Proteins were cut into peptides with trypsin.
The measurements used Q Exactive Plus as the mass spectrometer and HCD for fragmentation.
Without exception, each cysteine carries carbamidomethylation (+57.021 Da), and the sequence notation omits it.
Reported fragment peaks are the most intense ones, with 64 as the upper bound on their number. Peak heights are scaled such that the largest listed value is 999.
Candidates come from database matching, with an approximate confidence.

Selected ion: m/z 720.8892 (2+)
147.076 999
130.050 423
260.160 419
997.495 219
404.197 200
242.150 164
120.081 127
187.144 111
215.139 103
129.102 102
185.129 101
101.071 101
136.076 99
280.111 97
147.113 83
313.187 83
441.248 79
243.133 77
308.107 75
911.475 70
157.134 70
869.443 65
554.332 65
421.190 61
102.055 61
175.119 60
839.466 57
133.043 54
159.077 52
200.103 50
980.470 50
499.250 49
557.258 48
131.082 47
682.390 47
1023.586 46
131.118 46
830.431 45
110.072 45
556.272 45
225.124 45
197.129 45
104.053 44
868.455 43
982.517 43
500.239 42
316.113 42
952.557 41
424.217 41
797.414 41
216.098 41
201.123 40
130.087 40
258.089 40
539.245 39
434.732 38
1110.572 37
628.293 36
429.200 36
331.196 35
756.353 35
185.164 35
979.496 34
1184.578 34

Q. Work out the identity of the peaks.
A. 147.076: y1, 130.050: y1-17, 260.160: y2, 997.495: b9, 242.150: b2, 185.129: int. LA, 101.071: immonium Q, 313.187: b3, 441.248: b4, 243.133: y2-17, 157.134: int. LA-28, 869.443: y8-18, 554.332: b5, 102.055: immonium E, 200.103: int. QA, 980.470: b9-17, 682.390: b6, 225.124: b2-17, 868.455: b8, 982.517: y9-18, 316.113: int. DAE, 424.217: b4-17, 797.414: b7, 1110.572: b10, 429.200: int. DAEL, 331.196: y3, 979.496: b9-18

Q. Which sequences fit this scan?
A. LQAQLQDAELALQ
How sure: 99%

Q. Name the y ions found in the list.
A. y1, y2 and y3.